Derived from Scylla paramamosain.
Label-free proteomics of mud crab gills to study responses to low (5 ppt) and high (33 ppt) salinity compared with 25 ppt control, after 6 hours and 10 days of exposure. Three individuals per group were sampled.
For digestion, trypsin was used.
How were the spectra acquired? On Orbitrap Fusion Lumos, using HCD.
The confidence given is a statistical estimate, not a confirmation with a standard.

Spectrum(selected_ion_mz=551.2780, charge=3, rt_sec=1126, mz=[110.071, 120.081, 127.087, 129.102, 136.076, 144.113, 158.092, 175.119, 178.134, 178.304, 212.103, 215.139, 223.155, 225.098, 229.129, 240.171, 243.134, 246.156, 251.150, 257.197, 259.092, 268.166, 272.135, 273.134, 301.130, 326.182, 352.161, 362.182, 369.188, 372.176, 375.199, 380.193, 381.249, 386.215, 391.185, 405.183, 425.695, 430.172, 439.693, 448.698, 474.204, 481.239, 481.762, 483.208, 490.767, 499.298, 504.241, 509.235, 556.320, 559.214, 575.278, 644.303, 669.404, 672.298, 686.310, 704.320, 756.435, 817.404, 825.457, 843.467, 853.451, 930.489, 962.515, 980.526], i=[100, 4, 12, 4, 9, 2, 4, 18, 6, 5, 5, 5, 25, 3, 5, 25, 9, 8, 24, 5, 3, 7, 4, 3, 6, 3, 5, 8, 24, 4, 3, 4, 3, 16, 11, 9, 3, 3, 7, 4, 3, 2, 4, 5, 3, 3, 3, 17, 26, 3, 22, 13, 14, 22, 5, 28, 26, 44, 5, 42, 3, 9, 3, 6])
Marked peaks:
- y1 +R, 175.119
- y3 +PN, 386.215
- y4 +L, 499.298
- y5 +G, 556.320
- y6 +L, 669.404
- y7 +S, 756.435
- y8 +S, 843.467
- y9 +H, 980.526
- y9++, 490.767
- b2 +HL, 251.150
- b3 +E, 380.193
- b4 +E, 509.235
- b5 +Y, 672.298
- b6++ +H, 405.183
- b7++ +S, 448.698
- y1-NH3, 158.092
- y2-NH3, 272.135
- y3-NH3, 369.188
- y8-H2O, 825.457
- y9-H2O, 962.515
- y9-H2O++, 481.762
- b3-H2O, 362.182
- b7-H2O++, 439.693
- b8-H2O++, 483.208
- a2, 223.155
- a4, 481.239
- a5, 644.303
- int. PN, 212.103
- int. LE-CO, 215.139
- int. HS, 225.098
- int. LE, 243.134
- int. EE, 259.092
- int. GLP, 268.166
- int. YH-CO, 273.134
- int. YH, 301.130
- int. LEE, 372.176
- int. LGLP, 381.249
- int. EYH, 430.172
- int. EEYH, 559.214
- imm H, 110.071
- imm Y, 136.076
Assignment: HLEEYHSSLGLPNR
Assignment confidence: 0.99
Also possible: none found
Chemical formula: C72H110N22O23; Calculated mass: 1650.8114 Da; Precursor mass error: +0.5 ppm; Explained intensity: 70%; Cleavages seen: 11 of 13; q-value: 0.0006; Observed mass: 1650.812 Da; Cleavage: one end was not made by the enzyme; Residues whose order the peaks leave open: H1-L2, P12-N13